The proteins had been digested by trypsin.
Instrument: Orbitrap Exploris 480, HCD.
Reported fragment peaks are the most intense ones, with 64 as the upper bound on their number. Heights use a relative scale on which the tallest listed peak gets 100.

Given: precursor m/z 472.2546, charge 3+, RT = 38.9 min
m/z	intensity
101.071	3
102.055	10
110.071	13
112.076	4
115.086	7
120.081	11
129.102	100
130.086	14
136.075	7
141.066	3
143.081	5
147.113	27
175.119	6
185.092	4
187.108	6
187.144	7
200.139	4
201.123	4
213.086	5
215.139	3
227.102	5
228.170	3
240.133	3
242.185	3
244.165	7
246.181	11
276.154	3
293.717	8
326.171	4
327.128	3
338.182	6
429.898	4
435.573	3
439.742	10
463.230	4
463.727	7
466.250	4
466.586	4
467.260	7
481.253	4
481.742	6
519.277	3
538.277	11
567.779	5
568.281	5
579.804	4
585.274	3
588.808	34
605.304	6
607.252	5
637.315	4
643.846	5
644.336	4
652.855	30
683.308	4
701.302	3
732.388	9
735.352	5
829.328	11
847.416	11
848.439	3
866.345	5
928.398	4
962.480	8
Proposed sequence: SDRPEEDVKIVK, 0.90
Modifications: none
Formula: C60H103N17O22
Calculated mass: 1413.7464 Da
Mass error: -3.1 ppm
Bond coverage: 4 of 11
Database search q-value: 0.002
Assignments: E immonium 102.055 | y1-H2O+ 129.102 | y1-NH3+ 130.086 | y1+ 147.113 | y2-H2O+ 228.170 | y2+ 246.181 | y5++ 293.717 | parent-H2O+++ 466.250 | parent-H2O+++ M+1 466.586 | b7+ 829.328 | b8+ 928.398